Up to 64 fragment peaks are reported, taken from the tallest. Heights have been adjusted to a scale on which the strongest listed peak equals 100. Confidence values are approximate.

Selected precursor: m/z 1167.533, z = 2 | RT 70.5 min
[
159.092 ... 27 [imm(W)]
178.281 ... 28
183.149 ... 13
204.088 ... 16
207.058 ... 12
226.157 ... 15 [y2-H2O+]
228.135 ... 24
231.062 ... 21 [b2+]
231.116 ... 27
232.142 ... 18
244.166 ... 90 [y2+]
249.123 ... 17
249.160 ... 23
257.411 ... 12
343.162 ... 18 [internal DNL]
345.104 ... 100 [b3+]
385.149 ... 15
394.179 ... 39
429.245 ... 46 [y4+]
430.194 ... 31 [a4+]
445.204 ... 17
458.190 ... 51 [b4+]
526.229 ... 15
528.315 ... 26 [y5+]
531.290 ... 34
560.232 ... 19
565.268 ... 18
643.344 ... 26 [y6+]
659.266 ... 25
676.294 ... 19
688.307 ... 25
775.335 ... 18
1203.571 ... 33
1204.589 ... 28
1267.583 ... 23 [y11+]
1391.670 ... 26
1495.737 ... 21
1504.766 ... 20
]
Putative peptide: DDNLYAFDLSGFWM[Oxidation]DVGQPK (fairly high, 90%)
Chemical formula: C106H148N24O34S | Calculated monoisotopic mass: 2333.0310 Da | Termini: one end was not made by the enzyme | Order taken from the database: Y5-L9, S10-M14, G17-Q18, P19-K20

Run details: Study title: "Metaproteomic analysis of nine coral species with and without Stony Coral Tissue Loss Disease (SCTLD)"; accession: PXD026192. The protease here was trypsin. What were the spectra measured on? Orbitrap Fusion Lumos.